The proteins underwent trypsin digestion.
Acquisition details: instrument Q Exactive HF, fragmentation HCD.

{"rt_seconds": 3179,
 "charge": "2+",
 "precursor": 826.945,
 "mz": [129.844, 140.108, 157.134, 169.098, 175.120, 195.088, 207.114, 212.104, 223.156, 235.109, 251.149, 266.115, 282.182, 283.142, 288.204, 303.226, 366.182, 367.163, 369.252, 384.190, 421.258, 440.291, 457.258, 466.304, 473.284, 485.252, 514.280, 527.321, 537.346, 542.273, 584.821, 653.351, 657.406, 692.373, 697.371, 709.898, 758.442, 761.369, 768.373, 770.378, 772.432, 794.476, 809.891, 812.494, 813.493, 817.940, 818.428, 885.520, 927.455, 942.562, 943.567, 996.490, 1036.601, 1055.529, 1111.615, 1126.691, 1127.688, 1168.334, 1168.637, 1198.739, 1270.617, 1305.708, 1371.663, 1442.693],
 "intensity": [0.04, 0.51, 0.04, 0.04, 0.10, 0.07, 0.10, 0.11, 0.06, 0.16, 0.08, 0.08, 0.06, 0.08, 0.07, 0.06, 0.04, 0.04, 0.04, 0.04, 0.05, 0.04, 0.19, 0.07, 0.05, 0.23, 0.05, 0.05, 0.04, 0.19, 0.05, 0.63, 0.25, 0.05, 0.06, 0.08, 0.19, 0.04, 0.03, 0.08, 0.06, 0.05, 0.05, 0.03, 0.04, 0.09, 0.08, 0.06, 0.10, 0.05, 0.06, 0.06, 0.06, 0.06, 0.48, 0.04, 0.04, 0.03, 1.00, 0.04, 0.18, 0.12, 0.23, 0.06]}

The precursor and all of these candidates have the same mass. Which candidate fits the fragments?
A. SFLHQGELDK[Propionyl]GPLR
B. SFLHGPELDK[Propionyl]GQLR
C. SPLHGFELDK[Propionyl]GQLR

Answer: B
Matched ions (b and y): 9 for A, 16 for B and 8 for C.

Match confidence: 0.90
Annotated peaks: y1 at 175.120 | int. HG at 195.088 | a2 at 207.114 | int. LH-CO at 223.156 | b2 at 235.109 | int. LH at 251.149 | y2 at 288.204 | a4 at 457.258 | y4 at 473.284 | b4 at 485.252 | a5 at 514.280 | b5 at 542.273 | y10(2+) at 584.821 | y11(2+) at 653.351 | y5 at 657.406 | y12(2+) at 709.898 | b7 at 768.373 | y6 at 772.432 | precursor-H2O(2+) at 817.940 | precursor-NH3(2+) at 818.428 | y7 at 885.520 | b9 at 996.490 | y9 at 1111.615 | y10 at 1168.637